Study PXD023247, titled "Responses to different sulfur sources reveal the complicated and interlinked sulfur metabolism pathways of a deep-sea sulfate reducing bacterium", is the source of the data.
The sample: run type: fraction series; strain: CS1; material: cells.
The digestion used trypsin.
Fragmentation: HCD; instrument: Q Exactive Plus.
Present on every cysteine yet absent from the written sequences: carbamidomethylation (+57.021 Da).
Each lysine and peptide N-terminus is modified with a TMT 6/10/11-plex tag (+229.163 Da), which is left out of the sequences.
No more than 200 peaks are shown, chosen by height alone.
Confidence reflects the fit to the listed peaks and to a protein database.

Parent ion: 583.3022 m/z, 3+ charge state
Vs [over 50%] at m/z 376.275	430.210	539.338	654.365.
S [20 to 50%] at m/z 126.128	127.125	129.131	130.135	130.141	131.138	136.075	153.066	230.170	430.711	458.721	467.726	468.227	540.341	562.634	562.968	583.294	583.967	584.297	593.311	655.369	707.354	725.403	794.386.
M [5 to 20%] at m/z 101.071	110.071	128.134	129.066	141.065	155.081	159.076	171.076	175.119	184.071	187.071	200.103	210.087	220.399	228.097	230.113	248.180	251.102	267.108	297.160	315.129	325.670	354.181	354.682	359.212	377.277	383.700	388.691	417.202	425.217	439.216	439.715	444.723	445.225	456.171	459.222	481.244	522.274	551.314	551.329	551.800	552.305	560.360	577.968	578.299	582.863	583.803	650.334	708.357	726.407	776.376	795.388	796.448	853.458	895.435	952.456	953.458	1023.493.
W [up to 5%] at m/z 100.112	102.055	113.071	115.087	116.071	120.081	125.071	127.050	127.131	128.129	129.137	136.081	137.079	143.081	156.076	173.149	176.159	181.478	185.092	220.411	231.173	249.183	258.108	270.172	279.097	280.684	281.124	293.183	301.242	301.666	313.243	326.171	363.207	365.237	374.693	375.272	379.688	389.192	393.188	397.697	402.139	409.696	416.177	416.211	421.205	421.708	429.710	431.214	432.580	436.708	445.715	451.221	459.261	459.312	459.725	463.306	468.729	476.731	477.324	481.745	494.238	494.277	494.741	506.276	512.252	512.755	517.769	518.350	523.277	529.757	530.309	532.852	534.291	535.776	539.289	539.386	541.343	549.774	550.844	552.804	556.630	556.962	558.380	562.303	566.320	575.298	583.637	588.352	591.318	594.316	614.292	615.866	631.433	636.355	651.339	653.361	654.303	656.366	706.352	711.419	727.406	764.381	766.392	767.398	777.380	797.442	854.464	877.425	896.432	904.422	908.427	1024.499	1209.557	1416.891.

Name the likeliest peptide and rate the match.
EYAGGSTGAADYK 99%

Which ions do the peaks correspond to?
376.275 (y1), 539.338 (y2), 270.172 (y2++), 654.365 (y3), 725.403 (y4), 363.207 (y4++), 853.458 (y6), 359.212 (b1), 522.274 (b2), 593.311 (b3), 650.334 (b4), 707.354 (b5), 794.386 (b6), 895.435 (b7), 952.456 (b8), 1023.493 (b9), 1209.557 (b11), 636.355 (y3-H2O), 512.755 (y8-NH3++), 575.298 (b3-H2O), 776.376 (b6-H2O), 877.425 (b7-H2O), 494.277 (a2), 766.392 (a6), 101.071 (int AG-CO), 115.087 (int AA-CO), 129.066 (int AG), 141.065 (int TG-H2O), 143.081 (int AA), 159.076 (int TG), 187.071 (int AD), 200.103 (int GAA), 230.113 (int TGA), 251.102 (int DY-CO), 258.108 (int AAD), 279.097 (int DY), 315.129 (int GAAD), 102.055 (E immonium), 136.075 (Y immonium), 230.170 (cleaved tag), 126.128 (reporter ion), 127.125 (reporter ion), 127.131 (reporter ion), 128.129 (reporter ion), 128.134 (reporter ion), 129.131 (reporter ion), 129.137 (reporter ion), 130.135 (reporter ion), 130.141 (reporter ion), 131.138 (reporter ion), 137.079 (Y immonium isotope), 231.173 (cleaved tag isotope), 377.277 (y1 isotope), 523.277 (b2 isotope), 540.341 (y2 isotope), 541.343 (y2 2nd isotope), 594.316 (b3 isotope), 651.339 (b4 isotope), 655.369 (y3 isotope), 708.357 (b5 isotope), 726.407 (y4 isotope), 727.406 (y4 2nd isotope), 767.398 (a6 isotope), 777.380 (b6-H2O isotope), 795.388 (b6 isotope), 854.464 (y6 isotope), 896.432 (b7 isotope), 953.458 (b8 isotope), 1024.499 (b9 isotope)

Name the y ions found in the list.
y1, y2, y3, y4 and y6.

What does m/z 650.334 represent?
The annotation at m/z 650.334 is b4, which stands for the first 4 residues (EYAG), charge 1+.